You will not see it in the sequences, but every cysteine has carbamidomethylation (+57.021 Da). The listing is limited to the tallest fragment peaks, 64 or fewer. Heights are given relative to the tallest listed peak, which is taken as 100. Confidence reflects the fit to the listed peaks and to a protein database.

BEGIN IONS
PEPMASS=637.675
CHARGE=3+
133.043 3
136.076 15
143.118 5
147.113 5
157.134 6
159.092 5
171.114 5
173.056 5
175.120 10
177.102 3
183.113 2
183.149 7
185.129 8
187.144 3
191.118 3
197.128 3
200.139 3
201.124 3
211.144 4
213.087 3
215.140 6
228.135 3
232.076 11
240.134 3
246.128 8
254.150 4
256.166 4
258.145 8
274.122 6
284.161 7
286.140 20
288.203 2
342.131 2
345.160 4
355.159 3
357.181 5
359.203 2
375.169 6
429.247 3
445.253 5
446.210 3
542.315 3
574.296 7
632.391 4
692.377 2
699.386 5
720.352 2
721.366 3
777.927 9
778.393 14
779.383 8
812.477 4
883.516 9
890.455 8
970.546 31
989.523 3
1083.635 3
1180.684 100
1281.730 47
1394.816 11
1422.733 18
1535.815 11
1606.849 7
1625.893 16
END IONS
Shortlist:
* N(+0.98)GLACITPISALNRPGQK (95%)
PTMs: deamidation on N1; Formula: C81H139N25O26S; Theoretical neutral mass: 1910.0044 Da; Backbone bonds with an ion: 13 of 17; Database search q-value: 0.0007; Source protein: Succinate dehydrogenase iron-sulfur subunit (sdhB, A0A7H8UKA4); Residues: 71-88; Taxon: Enterobacter cloacae; Neutral mass: 1910.003 Da; Order taken from the database: N1-G2, N13-R14, P15-Q17
Peak assignments: 133.043 = immonium C(cam) | 143.118 = GL-CO internal | 147.113 = y1 | 157.134 = LA-CO internal | 171.114 = GL internal | 173.056 = b2 | 183.113 = IS-H2O internal | 183.149 = PI-CO internal | 185.129 = LA internal | 187.144 = IT-CO internal | 197.128 = IT-H2O internal | 200.139 = LN-CO internal | 201.124 = IS internal | 211.144 = PI internal | 215.140 = IT internal | 228.135 = LN internal | 232.076 = AC internal | 246.128 = CI-CO internal | 258.145 = a3 | 274.122 = CI internal | 286.140 = b3 | 345.160 = LAC internal | 357.181 = b4 | 375.169 = CIT internal | 429.247 = y4 | 446.210 = ACIT internal | 542.315 = y10 2+ | 699.386 = y6 | 777.927 = y14 2+ | 812.477 = y7 | 883.516 = y8 | 970.546 = y9 | 1083.635 = y10 | 1180.684 = y11 | 1281.730 = y12 | 1394.816 = y13 | 1625.893 = y15

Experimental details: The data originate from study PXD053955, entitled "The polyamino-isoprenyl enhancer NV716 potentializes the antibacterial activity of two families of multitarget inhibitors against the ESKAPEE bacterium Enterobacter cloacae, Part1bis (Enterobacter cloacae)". The analysed material came from Enterobacter cloacae. Recorded for this sample: strain: ATCC 23355; material: cell lysate; extract: streptavidin enrichment of click-labelled proteins. Digestion of the proteins employed trypsin. MS used: Q Exactive Plus. Fragments with a clear isotope pattern were recalculated as singly charged ions.